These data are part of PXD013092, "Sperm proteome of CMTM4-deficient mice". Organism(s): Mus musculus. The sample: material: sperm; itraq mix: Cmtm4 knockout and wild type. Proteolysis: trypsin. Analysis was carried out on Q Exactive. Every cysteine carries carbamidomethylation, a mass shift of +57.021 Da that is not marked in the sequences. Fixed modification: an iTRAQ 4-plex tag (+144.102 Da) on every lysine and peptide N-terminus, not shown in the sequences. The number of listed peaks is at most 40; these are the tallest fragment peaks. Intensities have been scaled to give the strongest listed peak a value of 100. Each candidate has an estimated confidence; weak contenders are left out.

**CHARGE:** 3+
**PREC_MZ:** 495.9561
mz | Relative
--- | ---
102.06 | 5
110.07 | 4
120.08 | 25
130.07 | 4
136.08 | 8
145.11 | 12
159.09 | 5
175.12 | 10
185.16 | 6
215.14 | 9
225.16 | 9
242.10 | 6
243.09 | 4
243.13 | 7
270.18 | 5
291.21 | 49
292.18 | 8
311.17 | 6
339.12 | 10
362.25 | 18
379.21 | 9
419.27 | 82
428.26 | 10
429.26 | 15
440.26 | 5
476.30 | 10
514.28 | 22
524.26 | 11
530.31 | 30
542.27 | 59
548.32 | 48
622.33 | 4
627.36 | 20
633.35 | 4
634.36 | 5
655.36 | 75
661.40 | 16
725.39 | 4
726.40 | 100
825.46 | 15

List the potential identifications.
FSYLAVIEGAK [very strong, 99%]

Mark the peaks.
102.06 [imm E], 120.08 [imm F], 136.08 [imm Y], 145.11 [cleaved tag], 215.14 [internal IE-CO], 243.13 [internal IE], 291.21 [y1], 292.18 [b1], 362.25 [y2], 379.21 [b2], 419.27 [y3], 514.28 [a3], 524.26 [b3-H2O], 530.31 [y4-H2O], 542.27 [b3], 548.32 [y4], 627.36 [a4], 655.36 [b4], 661.40 [y5], 726.40 [b5], 825.46 [b6]

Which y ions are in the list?
y1, y2, y3, y4 and y5.

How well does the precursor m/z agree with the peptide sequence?
Taking 495.9567 as the calculated m/z, the error equals -1.2 ppm.

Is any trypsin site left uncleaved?
Count: 0.